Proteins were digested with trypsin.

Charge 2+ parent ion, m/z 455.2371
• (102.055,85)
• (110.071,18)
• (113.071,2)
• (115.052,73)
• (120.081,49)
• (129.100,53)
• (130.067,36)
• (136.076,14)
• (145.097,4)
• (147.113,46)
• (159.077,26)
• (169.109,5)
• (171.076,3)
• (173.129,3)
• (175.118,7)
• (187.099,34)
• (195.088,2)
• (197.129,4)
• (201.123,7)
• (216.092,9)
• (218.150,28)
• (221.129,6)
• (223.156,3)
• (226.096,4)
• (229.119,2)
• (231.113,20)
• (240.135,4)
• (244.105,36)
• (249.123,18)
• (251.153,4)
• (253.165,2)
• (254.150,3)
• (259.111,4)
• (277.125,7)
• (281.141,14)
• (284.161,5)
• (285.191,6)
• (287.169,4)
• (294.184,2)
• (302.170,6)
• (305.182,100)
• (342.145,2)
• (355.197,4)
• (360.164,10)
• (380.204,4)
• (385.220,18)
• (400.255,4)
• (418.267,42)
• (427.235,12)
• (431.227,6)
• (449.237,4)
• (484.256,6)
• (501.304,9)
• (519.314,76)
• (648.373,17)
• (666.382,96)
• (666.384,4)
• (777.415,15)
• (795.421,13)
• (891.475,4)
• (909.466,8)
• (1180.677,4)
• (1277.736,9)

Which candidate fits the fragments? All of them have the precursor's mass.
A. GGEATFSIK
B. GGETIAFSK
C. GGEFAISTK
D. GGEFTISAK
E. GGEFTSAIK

GGEFTISAK, choice D. Counting the matched b and y ions gives 4 for A, 4 for B, 5 for C, 8 for D and 6 for E.

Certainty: 99%
Peak labels: y1+ (147.113) | y2+ (218.150) | y3+ (305.182) | y4+ (418.267) | y5+ (519.314) | y6+ (666.382) | y7+ (795.421) | b2+ (115.052) | y2-NH3+ (201.123) | y3-H2O+ (287.169) | y4-H2O+ (400.255) | y5-H2O+ (501.304) | y5-H2O++ (251.153) | y6-H2O+ (648.373) | y7-H2O+ (777.415) | prec+ (909.466) | SA internal (159.077) | FT-CO internal (221.129) | FT-H2O internal (231.113) | FT internal (249.123) | TIS-H2O internal (284.161) | TIS internal (302.170) | FTIS internal (449.237) | immonium E (102.055) | immonium F (120.081)